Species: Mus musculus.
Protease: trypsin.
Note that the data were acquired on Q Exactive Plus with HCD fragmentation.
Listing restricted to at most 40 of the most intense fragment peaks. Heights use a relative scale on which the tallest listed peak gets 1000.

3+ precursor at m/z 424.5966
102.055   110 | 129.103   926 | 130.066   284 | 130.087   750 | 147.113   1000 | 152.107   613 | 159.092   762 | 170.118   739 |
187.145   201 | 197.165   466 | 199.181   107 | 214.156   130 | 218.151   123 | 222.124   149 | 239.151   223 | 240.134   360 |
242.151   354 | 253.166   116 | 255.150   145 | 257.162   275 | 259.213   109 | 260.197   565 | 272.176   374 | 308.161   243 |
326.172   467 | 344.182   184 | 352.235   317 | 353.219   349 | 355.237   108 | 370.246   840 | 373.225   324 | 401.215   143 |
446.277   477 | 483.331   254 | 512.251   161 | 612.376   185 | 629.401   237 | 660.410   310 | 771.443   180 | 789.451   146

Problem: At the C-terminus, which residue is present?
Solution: Lysine (K)

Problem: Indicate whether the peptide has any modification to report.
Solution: Yes, it is modified: hydroxyisobutyrylation on K6.

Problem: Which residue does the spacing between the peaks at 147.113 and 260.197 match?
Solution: The gap equals 113.084 and corresponds to leucine or isoleucine (L/I), which has a residue mass of 113.084.

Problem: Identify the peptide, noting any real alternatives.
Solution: KQLLEK(+86.04)WLK
Confidence: fairly high

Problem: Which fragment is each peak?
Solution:
m/z 147.113: y1
m/z 129.103: y1-H2O
m/z 370.246: b3
m/z 159.092: immonium W
m/z 130.087: y1-NH3
m/z 260.197: y2
m/z 446.277: y3
m/z 326.172: int. EK(+86.04)-H2O
m/z 240.134: b2-NH3
m/z 242.151: int. QL
m/z 353.219: b3-NH3
m/z 352.235: b3-H2O
m/z 660.410: y4
m/z 257.162: b2
m/z 483.331: b4
m/z 239.151: b2-H2O
m/z 612.376: b5
m/z 344.182: int. EK(+86.04)
m/z 771.443: y5-H2O
m/z 789.451: y5
m/z 214.156: int. QL-CO
m/z 102.055: immonium E
m/z 355.237: int. QLL

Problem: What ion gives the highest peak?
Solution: The m/z 147.113 peak is y1, meaning the last residue (K), charge 1+.

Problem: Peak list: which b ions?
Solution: b2, b3, b4 and b5.